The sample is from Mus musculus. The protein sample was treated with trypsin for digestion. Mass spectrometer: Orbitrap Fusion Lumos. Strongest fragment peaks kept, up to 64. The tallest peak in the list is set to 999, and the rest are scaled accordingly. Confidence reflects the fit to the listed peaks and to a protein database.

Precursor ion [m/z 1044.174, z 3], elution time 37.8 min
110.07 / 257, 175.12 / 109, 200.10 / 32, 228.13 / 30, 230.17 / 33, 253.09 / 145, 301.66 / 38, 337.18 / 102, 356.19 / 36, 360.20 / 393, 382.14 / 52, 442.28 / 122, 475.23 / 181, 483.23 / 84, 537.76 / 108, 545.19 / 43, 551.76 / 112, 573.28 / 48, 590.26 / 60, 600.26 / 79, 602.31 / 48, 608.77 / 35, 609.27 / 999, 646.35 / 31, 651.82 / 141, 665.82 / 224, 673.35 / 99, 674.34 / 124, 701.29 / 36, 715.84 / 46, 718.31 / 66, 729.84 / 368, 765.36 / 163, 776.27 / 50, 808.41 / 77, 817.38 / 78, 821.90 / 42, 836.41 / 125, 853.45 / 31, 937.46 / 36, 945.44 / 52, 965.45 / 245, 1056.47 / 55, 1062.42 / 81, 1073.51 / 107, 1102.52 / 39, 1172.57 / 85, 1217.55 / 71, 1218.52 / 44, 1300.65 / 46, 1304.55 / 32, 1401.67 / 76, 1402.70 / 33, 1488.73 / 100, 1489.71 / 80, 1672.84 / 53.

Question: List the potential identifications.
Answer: {"[+304.2071]-HC[+57.0215]AYEHDIQALSTQVQQVQDDGQR": 0.99}

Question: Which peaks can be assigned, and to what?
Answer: 609.27 b7(2+); 360.20 y3; 729.84 b9(2+); 110.07 immonium H; 965.45 b5; 665.82 b8(2+); 475.23 y4; 765.36 b10(2+); 253.09 int(HD); 836.41 b4; 442.28 b1; 551.76 b6(2+); 175.12 y1; 1073.51 y9; 337.18 b3(2+); 1488.73 y13; 673.35 b3; 1172.57 y10; 483.23 b5(2+); 600.26 b7-H2O(2+); 817.38 y7; 808.41 a4; 1401.67 y12; 1217.55 b7; 718.31 y6; 590.26 y5; 1056.47 y9-NH3; 1672.84 y15; 382.14 int(EHD); 945.44 y8; 602.31 b2; 821.90 b11(2+); 1102.52 b6; 301.66 b2(2+); 356.19 int(QVQ); 937.46 a5; 701.29 y6-NH3; 200.10 int(QA); 228.13 int(QV)

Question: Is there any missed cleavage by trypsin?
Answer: No.